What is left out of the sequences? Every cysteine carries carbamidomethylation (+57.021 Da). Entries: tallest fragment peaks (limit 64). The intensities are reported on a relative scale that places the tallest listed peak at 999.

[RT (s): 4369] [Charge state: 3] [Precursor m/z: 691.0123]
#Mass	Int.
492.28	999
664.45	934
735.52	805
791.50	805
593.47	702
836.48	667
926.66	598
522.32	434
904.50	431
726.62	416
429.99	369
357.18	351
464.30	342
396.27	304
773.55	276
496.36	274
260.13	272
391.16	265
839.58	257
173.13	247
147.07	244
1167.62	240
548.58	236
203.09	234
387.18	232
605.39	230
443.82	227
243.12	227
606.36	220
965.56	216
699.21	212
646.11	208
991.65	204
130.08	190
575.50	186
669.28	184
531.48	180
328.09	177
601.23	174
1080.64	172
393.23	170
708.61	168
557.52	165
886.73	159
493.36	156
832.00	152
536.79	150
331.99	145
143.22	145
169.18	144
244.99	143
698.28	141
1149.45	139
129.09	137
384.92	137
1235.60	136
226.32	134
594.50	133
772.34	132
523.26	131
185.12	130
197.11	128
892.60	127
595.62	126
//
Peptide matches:
1) GVVHVPDSISDETAAAMMLK	99%
Chemical formula: C88H147N23O30S2
Error: +1.2 ppm
Matched intensity: 55%
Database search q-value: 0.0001
Measured neutral mass: 2070.015 Da
Residues whose order the peaks leave open: G1-H4, P6-S8
Fragment matches:
- 147.07: y1
- 260.13: y2
- 391.16: y3
- 522.32: y4
- 593.47: y5
- 664.45: y6
- 735.52: y7
- 836.48: y8
- 965.56: y9
- 1080.64: y10
- 1167.62: y11
- 393.23: b4
- 197.11: b4^2+
- 492.28: b5
- 791.50: b8
- 396.27: b8^2+
- 904.50: b9
- 991.65: b10
- 496.36: b10^2+
- 1235.60: b12
- 669.28: b13^2+
- 130.08: y1-NH3
- 243.12: y2-NH3
- 129.09: a2 or y1-H2O
- 493.36: b5 isotope
- 523.26: y4 isotope
- 594.50: y5 isotope

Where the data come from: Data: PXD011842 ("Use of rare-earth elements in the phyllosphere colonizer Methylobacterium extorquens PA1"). Sample source (organism): Methylorubrum extorquens PA1. The sample: strain: PA1; material: bacterial cells. The protease used was trypsin. The fragmentation method was HCD, and the measurements were made on Orbitrap Fusion. Fragment m/z values are accurate only to about 0.5.